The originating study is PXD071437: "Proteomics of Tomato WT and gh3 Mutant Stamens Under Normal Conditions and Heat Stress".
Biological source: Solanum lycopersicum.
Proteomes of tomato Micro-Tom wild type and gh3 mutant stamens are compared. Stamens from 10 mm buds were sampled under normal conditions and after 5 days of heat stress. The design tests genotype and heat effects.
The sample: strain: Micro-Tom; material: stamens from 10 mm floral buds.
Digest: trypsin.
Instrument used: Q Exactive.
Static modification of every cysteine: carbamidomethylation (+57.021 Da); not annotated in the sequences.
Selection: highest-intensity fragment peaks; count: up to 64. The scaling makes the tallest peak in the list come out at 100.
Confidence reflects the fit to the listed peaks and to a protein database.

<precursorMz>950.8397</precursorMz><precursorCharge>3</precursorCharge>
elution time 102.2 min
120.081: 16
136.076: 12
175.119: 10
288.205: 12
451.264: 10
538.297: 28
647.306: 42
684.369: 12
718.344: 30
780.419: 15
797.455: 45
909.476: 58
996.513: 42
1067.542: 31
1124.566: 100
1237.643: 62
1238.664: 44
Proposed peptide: VTQNIQIPLSYADAVIGASGSNISYIR
Match confidence: 0.90
Other candidates: n/a
Chemical formula: C126H204N34O41; Monoisotopic mass: 2849.4923 Da; Error: +1.7 ppm; Matched intensity: 84%; Backbone bonds with an ion: 11 of 26; Species: Solanum lycopersicum; Precursor neutral mass: 2849.497 Da; Order taken from the database: V1-Q6, P8-V15, G20-I23
Peak annotations: 136.076 -> immonium Y, 175.119 -> y1, 288.205 -> y2, 451.264 -> y3, 538.297 -> y4, 647.306 -> internal PLSYAD, 684.369 -> b6, 780.419 -> b7-NH3, 797.455 -> b7, 909.476 -> y8, 996.513 -> y9, 1067.542 -> y10, 1124.566 -> y11, 1237.643 -> y12